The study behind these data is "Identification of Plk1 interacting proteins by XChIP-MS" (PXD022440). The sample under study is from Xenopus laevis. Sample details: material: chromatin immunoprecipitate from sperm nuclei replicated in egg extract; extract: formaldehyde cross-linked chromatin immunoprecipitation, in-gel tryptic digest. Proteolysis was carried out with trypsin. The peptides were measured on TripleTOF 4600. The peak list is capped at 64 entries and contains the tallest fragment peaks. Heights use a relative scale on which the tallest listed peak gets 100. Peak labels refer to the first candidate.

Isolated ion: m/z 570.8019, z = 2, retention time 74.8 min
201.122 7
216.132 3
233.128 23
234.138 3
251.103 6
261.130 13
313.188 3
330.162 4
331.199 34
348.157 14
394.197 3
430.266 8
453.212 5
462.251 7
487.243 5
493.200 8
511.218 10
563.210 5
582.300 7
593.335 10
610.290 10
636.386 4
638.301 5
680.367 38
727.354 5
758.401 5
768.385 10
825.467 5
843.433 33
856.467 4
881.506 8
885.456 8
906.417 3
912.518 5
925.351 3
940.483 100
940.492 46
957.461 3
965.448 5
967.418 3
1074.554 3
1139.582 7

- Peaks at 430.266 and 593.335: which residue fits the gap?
  The gap is 163.069, which matches tyrosine (Y), residue mass 163.063.

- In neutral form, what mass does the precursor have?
  1139.589 Da, where the mass equals 2 times (m/z − 1.00728).

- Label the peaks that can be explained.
  201.122 = b(2), 216.132 = y(2)-H2O, 251.103 = int. YS, 313.188 = y(3)-H2O, 331.199 = y(3), 348.157 = int. PYS, 430.266 = y(4), 511.218 = int. PYSY, 593.335 = y(5), 610.290 = int. PYSYV, 680.367 = y(6), 843.433 = y(7), 940.483 = y(8)

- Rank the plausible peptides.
  SIPYSYVPSK
How sure: 0.99

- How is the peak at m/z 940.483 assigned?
  Ion y(8) is the peak at m/z 940.483: the last 8 residues (PYSYVPSK), charge 1+.

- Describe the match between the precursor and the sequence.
  Error +2.6 ppm vs. calculated m/z 570.8004.

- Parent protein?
  H/ACA ribonucleoprotein complex subunit 2 (XELAEV_18021342mg, A0A974DB40), residues 98 to 107.